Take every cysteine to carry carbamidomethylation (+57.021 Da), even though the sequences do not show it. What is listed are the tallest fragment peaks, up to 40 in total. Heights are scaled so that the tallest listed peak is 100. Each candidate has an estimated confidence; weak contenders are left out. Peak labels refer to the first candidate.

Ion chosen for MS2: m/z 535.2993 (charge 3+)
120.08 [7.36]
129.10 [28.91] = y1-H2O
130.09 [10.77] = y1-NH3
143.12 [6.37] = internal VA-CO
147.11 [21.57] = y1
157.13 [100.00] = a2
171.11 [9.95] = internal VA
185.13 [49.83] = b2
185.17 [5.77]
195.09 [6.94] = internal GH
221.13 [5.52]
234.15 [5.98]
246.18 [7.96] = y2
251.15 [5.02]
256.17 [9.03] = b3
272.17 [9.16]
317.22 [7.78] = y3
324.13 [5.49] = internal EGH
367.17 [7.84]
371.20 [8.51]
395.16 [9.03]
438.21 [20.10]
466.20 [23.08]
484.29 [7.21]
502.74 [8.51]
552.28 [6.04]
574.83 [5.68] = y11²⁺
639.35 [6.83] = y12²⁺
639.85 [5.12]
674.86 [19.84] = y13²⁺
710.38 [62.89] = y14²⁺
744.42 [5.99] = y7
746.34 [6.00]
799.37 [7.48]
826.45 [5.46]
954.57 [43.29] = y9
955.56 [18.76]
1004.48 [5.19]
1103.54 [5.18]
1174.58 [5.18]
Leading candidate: ALAAEGHPLAEQVAVK, near certain
PTMs: none
Calculated mass: 1602.8730 Da
Matched intensity: 69%
Cleavages seen: 9 of 15
Source protein: Spectrin beta chain (PSYICH_LOCUS1264, A0A9P0CIG6)
Protein positions: 1657-1672
Taxon: Psylliodes chrysocephalus
Precursor neutral mass: 1602.876 Da
Residues whose order the peaks leave open: A1-L2, G6-H7, P8-L9, A10-V13

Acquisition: Sampled organism(s): Psylliodes chrysocephalus. Recorded for this sample: material: whole body, adult females (pool of 4). enzyme=trypsin. Mass spectrometer: Q Exactive. Fragmentation method: HCD.